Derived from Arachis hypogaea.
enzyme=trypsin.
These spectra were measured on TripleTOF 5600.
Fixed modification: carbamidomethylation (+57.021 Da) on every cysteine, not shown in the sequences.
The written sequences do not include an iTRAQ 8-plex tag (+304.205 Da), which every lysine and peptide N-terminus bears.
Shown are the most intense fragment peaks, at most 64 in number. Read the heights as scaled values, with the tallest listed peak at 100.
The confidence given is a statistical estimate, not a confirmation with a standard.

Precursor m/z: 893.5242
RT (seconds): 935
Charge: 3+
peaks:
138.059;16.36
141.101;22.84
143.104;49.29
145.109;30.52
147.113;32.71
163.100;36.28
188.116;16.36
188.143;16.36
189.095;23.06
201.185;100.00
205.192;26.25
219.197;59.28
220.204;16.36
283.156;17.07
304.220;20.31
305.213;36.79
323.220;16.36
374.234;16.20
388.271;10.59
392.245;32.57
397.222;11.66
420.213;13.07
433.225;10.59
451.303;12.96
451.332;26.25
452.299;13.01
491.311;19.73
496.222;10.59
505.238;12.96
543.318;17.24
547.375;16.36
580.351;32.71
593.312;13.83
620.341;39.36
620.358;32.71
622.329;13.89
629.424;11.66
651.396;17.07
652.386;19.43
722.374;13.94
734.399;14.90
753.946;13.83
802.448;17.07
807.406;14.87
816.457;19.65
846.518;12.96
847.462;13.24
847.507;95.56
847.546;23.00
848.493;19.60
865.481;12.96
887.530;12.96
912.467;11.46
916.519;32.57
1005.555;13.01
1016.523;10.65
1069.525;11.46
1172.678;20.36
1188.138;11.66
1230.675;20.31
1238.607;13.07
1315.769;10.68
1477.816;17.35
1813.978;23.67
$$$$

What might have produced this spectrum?
SVEPVKEEPLDPVAEK [secure, 99%]

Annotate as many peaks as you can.
y2 at 580.351; y3 at 651.396; y5 at 847.507; y8 at 1172.678; b1 at 392.245; b2 at 491.311; b3 at 620.358; b8++ at 753.946; b9++ at 802.448; b11++ at 916.519; b13-H2O++ at 1005.555; precursor-H2O+++ at 887.530; internal PVK at 629.424; intact tag at 305.213

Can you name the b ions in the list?
b1, b2, b3, b8, b9 and b11.

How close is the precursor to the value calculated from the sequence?
The calculated m/z comes out at 893.5175, for an error of +7.5 ppm.

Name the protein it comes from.
Eukaryotic translation initiation factor 3 subunit J (Ahy_B05g074405, A0A444YYT7), residues 74 to 89; the same sequence is also encoded elsewhere (other genes: 1).

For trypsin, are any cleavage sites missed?
The chain stayed uncut after K6, which makes 1.